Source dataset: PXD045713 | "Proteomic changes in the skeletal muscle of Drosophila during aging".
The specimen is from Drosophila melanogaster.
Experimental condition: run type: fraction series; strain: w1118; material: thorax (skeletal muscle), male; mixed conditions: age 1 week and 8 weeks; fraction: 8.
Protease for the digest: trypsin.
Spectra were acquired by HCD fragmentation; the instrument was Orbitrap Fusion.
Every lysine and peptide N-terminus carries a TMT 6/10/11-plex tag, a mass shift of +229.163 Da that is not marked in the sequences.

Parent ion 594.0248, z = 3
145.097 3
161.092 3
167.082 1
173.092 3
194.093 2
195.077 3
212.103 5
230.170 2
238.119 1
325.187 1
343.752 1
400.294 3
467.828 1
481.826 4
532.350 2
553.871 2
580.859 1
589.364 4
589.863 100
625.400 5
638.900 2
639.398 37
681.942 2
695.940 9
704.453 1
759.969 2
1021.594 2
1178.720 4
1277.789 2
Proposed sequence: VKLYTDVIQTAA
Conf.: confident, 99%
Error: -1.2 ppm
Share of listed intensity explained: 85%
Bond coverage: 9 of 11
Peak annotations: 145.10 [int. TA-CO], 161.09 [y2], 173.09 [int. TA], 230.17 [tag ion], 343.75 [b2++], 400.29 [b3++], 481.83 [b4++], 532.35 [b5++], 580.86 [b6-H2O++], 589.86 [b6++], 639.40 [b7++], 695.94 [b8++], 759.97 [b9++], 1178.72 [b6], 1277.79 [b7]